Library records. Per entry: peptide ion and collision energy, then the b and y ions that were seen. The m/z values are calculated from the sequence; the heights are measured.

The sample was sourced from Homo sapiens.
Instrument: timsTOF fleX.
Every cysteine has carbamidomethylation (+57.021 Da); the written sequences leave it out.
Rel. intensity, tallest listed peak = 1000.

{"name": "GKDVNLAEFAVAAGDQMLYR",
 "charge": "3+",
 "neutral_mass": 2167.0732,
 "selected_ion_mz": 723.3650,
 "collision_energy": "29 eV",
 "m_z": [512.748,572.803,710.365,859.414,882.414,915.956,953.451,974.494,1024.488,1144.600,1194.594],
 "RelativeIntensity": [831,949,602,1000,652,644,559,76,771,432,305],
 "label": ["y9²⁺","b11²⁺","y5","b17²⁺","y7","b18²⁺","y8","b9","y9","b11","y11"]}

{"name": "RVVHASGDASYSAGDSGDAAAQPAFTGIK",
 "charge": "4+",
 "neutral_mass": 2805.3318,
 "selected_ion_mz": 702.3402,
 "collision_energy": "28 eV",
 "m_z": [317.218,367.216,490.749,492.304,502.282,563.341,565.334,572.281,595.314,615.797,636.372,651.315,733.424,737.339,753.365,780.856,809.366,822.422,861.483,866.880,902.398,932.520,937.917,973.435,1003.557,1074.594,1246.643,1274.078,1301.623,1333.675,1617.725],
 "RelativeIntensity": [353,955,895,301,368,293,699,481,586,902,812,767,1000,677,323,759,489,211,534,331,617,391,865,474,654,361,391,564,368,376,68],
 "label": ["y3","y7²⁺","b10²⁺","b4","y10²⁺","b5","y5","b11²⁺","y12²⁺","b12²⁺","y6","b13²⁺","y7","b15²⁺","y16²⁺","b16²⁺","b17²⁺","b8","y8","b18²⁺","b19²⁺","y9","b20²⁺","b21²⁺","y10","y11","y13","b27²⁺","b13","y14","b17"]}

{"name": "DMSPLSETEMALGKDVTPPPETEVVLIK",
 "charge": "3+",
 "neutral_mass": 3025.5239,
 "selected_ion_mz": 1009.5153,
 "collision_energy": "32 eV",
 "m_z": [247.075,562.832,611.358,661.882,760.318,768.930,803.360,852.895,861.366,903.418,918.030,951.945,953.548,1027.603,1083.590,1124.656,1134.114,1192.486,1221.709,1242.151,1278.098,1305.570,1322.757,1347.219],
 "RelativeIntensity": [162,414,1000,331,166,301,261,268,215,473,338,185,232,172,248,116,106,113,116,159,199,99,156,159],
 "label": ["b2","y10²⁺","y11²⁺","y12²⁺","b7","y14²⁺","b15²⁺","b16²⁺","b8","b17²⁺","y17²⁺","b18²⁺","y18²⁺","y9","y20²⁺","y10","y21²⁺","b11","y11","y23²⁺","b24²⁺","b12","y12","y25²⁺"]}

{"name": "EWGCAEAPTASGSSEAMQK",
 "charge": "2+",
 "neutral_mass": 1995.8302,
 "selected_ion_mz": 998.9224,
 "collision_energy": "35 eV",
 "m_z": [275.171,477.249,533.181,604.218,733.261,804.298,837.377,901.351,924.409,1073.436,1193.547,1264.584,1393.626],
 "RelativeIntensity": [420,447,402,339,527,428,393,911,286,250,1000,268,161],
 "label": ["y2","y4","b4","b5","b6","b7","y8","b8","y9","b10","y12","y13","y14"]}

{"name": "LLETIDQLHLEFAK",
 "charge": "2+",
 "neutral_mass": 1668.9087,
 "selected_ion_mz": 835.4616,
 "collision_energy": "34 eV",
 "m_z": [365.218,494.261,570.350,744.404,857.488,926.519,1100.573,1213.658,1443.748],
 "RelativeIntensity": [826,696,971,275,681,898,826,753,1000],
 "label": ["y3","y4","b5","y6","y7","b8","y9","y10","y12"]}

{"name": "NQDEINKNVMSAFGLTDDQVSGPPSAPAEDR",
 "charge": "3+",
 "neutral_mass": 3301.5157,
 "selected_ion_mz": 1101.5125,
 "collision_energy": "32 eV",
 "m_z": [470.230,587.278,658.315,745.348,831.401,881.925,939.439,939.453,996.474,996.952,1083.506,1110.516,1154.031,1174.047,1182.542,1323.111,1358.630],
 "RelativeIntensity": [650,620,930,670,980,520,590,290,480,780,730,780,1000,310,760,490,680],
 "label": ["y9²⁺","y5","y6","y7","b15²⁺","b16²⁺","b17²⁺","y9","y10","b18²⁺","y11","b20²⁺","b21²⁺","y23²⁺","b22²⁺","b25²⁺","b26²⁺"]}

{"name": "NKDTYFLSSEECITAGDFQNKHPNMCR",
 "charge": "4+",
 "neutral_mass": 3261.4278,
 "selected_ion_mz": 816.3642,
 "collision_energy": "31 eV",
 "m_z": [622.283,657.796,677.286,723.822,752.333,769.352,787.851,794.353,814.345,838.375,880.396,882.436,894.917,942.440,969.468,974.932,1039.454,1039.954,1056.500],
 "RelativeIntensity": [220,798,716,853,532,303,1000,110,532,1000,954,202,844,183,514,578,83,743,495],
 "label": ["b5","b11²⁺","y5","y11²⁺","y12²⁺","b6","y13²⁺","b13²⁺","y6","y14²⁺","b15²⁺","b7","y15²⁺","y7","b8","y16²⁺","y17²⁺","b18²⁺","b9"]}